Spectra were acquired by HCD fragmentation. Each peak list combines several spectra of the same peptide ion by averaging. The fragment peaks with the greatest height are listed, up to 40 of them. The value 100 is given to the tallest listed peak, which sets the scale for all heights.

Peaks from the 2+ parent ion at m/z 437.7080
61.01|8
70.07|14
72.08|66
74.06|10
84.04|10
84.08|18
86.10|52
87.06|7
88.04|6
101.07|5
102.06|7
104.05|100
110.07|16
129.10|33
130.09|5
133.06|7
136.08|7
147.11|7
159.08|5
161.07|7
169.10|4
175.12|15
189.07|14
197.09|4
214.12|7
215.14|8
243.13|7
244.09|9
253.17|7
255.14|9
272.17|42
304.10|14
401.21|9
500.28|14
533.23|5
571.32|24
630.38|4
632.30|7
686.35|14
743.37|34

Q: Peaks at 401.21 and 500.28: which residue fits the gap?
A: With a residue mass of 99.07, valine (V) matches the gap of 99.07.

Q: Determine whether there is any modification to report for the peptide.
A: No.

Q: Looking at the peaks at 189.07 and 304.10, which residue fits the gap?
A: The gap equals 115.03 and corresponds to aspartate (D), which has a residue mass of 115.03.

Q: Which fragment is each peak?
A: [(70.07, "imm(P)"), (72.08, "imm(V)"), (84.04, "imm(E-H2O)"), (88.04, "imm(D)"), (102.06, "imm(E)"), (104.05, "imm(M)"), (161.07, "a2"), (175.12, "y1"), (189.07, "b2"), (244.09, "internal-GDA"), (255.14, "y2-NH3"), (272.17, "y2"), (304.10, "b3"), (401.21, "y3"), (500.28, "y4"), (571.32, "y5"), (686.35, "y6"), (743.37, "y7")]

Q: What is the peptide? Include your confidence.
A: MGDAVEPR
P(correct): 99%

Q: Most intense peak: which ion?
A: That's imm(M) at m/z 104.05, in other words the immonium ion of methionine.

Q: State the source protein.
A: DNA gyrase subunit B (gyrB, P0AES6), residues 781 to 788.

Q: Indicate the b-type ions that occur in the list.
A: b2 and b3.